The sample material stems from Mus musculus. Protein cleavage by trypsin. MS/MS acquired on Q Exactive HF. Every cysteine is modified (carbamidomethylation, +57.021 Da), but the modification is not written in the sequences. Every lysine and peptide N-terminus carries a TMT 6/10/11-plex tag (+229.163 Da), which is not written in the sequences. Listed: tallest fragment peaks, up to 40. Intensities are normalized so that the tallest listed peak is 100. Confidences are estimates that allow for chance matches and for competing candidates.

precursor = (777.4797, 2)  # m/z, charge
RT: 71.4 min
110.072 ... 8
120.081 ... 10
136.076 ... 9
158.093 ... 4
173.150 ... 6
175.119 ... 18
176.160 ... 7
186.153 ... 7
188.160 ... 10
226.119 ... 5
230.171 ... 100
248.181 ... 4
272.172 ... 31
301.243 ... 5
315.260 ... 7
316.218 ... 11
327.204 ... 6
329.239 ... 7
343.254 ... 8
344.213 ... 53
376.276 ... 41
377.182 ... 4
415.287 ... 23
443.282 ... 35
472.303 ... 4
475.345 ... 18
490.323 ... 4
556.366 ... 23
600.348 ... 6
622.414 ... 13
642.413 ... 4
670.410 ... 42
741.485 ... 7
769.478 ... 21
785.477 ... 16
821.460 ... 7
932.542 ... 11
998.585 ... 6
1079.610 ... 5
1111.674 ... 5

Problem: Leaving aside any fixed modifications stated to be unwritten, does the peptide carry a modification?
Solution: The answer is no.

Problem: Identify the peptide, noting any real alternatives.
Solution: NVLNVYFVK
Reliability: very strong, 99%
Next best: n/a

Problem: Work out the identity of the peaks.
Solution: 376.276 = y(1); 475.345 = y(2); 622.414 = y(3); 785.477 = y(4); 998.585 = y(6); 1111.674 = y(7); 344.213 = b(1); 443.282 = b(2); 556.366 = b(3); 670.410 = b(4); 769.478 = b(5); 932.542 = b(6); 1079.610 = b(7); 316.218 = a(1); 415.287 = a(2); 642.413 = a(4); 741.485 = a(5); 327.204 = internal VLN; 377.182 = internal NVY; 120.081 = imm F; 136.076 = imm Y; 230.171 = cleaved tag

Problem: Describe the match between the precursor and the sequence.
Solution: The calculated m/z is 777.4764, so the error is +4.2 ppm.

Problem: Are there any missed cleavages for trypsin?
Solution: Count: 0.

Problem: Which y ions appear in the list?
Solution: y1, y2, y3, y4, y6 and y7.